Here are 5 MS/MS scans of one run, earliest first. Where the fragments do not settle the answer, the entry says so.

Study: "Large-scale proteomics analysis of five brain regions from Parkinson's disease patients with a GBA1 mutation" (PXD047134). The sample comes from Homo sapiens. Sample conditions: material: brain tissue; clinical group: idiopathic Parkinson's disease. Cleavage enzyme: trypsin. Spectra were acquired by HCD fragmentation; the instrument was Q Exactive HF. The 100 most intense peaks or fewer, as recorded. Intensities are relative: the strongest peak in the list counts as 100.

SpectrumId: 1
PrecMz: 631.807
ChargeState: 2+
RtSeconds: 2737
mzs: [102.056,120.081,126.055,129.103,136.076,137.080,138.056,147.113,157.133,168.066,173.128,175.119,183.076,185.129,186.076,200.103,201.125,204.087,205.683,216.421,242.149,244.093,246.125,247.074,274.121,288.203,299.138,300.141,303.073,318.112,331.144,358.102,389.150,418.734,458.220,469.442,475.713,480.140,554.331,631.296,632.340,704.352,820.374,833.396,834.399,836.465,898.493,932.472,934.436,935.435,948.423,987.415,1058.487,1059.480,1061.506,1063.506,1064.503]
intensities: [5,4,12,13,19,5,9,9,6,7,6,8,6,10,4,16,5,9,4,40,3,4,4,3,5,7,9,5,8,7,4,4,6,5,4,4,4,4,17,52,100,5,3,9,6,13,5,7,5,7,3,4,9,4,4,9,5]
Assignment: AQMVESNLQDK
Estimated confidence: high
Calculated monoisotopic mass: 1261.5973 Da
Precursor neutral mass: 1261.599 Da
Order taken from the database: A1-Q2, S6-D10
Ion assignments: 147.113 y1; 704.352 y6; 833.396 y7; 932.472 y8; 1063.506 y9; 200.103 b2; 331.144 b3; 129.103 y1-H2O; 458.220 y8-NH3++; 183.076 b2-NH3; 102.056 imm E; 834.399 y7 isotope; 1064.503 y9 isotope

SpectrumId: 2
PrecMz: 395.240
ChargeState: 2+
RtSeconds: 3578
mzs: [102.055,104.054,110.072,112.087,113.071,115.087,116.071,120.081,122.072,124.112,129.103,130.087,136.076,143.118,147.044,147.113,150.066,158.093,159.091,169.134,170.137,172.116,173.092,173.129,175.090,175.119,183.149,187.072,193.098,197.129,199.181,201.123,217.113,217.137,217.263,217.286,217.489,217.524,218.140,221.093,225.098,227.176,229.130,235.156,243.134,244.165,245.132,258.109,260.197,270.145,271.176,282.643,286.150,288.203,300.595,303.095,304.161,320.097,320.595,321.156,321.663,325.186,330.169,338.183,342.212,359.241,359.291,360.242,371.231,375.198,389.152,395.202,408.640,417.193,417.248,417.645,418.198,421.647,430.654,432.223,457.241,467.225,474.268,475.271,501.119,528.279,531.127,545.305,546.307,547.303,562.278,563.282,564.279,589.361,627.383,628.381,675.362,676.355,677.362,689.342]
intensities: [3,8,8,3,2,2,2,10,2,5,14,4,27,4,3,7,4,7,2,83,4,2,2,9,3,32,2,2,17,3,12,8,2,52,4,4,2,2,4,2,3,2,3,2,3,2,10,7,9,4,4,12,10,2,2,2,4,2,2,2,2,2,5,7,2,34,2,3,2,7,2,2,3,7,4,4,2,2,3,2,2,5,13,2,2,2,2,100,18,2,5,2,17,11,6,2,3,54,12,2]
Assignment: SILSELK
Estimated confidence: very low
Close rivals: ISSLEIK [very low]
Different peptides fit this precursor.
Precursor neutral mass: 788.465 Da
Ion assignments (first sequence): 147.113 y1; 260.197 y2; 589.361 y5; 201.123 b2; 129.103 y1-H2O; 130.087 y1-NH3; 371.231 y3-H2O; 173.129 a2; 102.055 imm E

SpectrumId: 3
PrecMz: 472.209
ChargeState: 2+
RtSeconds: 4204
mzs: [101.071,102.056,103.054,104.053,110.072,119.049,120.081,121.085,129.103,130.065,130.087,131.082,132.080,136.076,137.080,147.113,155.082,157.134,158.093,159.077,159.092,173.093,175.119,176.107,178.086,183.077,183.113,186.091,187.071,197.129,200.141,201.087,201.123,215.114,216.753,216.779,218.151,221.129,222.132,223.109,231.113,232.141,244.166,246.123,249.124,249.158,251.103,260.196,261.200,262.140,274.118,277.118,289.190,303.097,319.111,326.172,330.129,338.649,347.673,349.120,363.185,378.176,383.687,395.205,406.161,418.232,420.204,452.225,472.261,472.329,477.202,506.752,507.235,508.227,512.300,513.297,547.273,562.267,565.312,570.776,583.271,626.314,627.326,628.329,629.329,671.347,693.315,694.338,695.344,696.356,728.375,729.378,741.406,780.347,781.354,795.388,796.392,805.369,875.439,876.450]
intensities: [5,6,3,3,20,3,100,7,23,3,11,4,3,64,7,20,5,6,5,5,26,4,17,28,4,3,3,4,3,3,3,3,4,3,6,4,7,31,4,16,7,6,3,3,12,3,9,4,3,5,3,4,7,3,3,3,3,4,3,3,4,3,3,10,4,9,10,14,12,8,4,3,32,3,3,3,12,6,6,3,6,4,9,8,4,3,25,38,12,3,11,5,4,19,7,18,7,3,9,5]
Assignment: YSWSGMGR
Estimated confidence: high
Calculated monoisotopic mass: 942.4018 Da
Precursor neutral mass: 942.403 Da
Order taken from the database: none
Ion assignments: 175.119 y1; 232.141 y2; 363.185 y3; 420.204 y4; 507.235 y5; 693.315 y6; 780.347 y7; 251.103 b2; 158.093 y1-NH3; 215.114 y2-NH3; 338.649 y6-NH3++; 223.109 a2; 104.053 imm M; 136.076 imm Y; 159.092 imm W; 137.080 imm Y isotope; 781.354 y7 isotope
Apparently also in the isolation window: FTFEEAAK, charge 2, m/z 471.73; its peaks: 147.113 y1; 218.151 y2; 249.124 b2; 418.232 y4; 547.273 y5; 694.338 y6; 795.388 y7

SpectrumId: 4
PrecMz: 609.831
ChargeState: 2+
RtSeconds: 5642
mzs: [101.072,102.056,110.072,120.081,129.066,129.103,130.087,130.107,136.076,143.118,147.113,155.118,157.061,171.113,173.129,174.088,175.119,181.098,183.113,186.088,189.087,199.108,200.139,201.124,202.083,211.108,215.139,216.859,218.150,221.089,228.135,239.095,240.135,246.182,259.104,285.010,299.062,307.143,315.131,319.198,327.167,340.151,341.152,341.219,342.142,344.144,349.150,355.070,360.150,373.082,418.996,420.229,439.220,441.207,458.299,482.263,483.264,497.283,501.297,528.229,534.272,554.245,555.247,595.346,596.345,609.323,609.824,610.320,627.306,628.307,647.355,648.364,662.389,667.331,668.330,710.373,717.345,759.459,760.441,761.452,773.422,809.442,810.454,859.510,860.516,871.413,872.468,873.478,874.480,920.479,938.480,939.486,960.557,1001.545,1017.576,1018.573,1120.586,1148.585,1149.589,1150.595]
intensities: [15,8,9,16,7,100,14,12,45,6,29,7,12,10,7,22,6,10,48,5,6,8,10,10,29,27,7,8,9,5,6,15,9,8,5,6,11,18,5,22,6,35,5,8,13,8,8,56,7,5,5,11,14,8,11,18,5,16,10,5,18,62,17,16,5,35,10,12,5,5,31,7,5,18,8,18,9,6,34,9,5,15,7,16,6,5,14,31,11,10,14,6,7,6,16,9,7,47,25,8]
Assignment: NSGTVILNLC(+57.02)K
Estimated confidence: high
Calculated monoisotopic mass: 1217.6438 Da
Precursor neutral mass: 1217.647 Da
Order taken from the database: N1-S2
Ion assignments: 147.113 y1; 307.143 y2; 420.229 y3; 534.272 y4; 647.355 y5; 760.441 y6; 859.510 y7; 960.557 y8; 1017.576 y9; 202.083 b2; 259.104 b3; 360.150 b4; 129.103 y1-H2O; 130.087 y1-NH3; 342.142 b4-H2O; 441.207 b5-H2O; 174.088 a2; 341.219 int. ILN; 130.107 y1-H2O isotope; 648.364 y5 isotope; 860.516 y7 isotope; 1018.573 y9 isotope

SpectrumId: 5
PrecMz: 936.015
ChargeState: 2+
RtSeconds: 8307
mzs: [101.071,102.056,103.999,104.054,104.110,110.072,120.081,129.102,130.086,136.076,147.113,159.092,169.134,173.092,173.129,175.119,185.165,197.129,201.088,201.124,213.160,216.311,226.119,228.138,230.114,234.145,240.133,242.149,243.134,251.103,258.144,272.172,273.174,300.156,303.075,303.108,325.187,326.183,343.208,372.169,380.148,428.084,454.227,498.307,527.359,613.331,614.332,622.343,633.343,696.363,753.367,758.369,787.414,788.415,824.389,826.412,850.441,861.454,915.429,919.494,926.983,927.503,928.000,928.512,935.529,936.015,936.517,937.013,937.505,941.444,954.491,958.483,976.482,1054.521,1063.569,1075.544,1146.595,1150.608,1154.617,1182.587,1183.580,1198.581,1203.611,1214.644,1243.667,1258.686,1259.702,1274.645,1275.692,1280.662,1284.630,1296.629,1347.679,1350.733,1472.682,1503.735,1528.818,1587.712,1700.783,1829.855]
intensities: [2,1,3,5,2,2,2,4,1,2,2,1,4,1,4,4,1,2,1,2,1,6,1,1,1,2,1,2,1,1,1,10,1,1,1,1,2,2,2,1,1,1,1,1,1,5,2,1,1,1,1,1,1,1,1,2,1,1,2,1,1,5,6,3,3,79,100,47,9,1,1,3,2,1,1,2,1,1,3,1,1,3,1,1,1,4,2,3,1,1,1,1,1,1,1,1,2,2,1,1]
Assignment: RVIEDLSGPYIWVPAR
Estimated confidence: fairly high
Calculated monoisotopic mass: 1870.0101 Da
Precursor neutral mass: 1870.015 Da
Order taken from the database: R1-E4, L6-I11, W12-V13, P14-A15
Ion assignments: 175.119 y1; 343.208 y3; 1258.686 y11; 498.307 b4; 613.331 b5; 1243.667 b11; 622.343 b11++; 1528.818 b13; 326.183 y3-NH3; 927.503 precursor-NH3++; 936.015 precursor++; 102.056 imm E; 136.076 imm Y; 159.092 imm W; 614.332 b5 isotope; 928.000 precursor-NH3++ isotope; 936.517 precursor++ isotope; 937.013 precursor++ 2nd isotope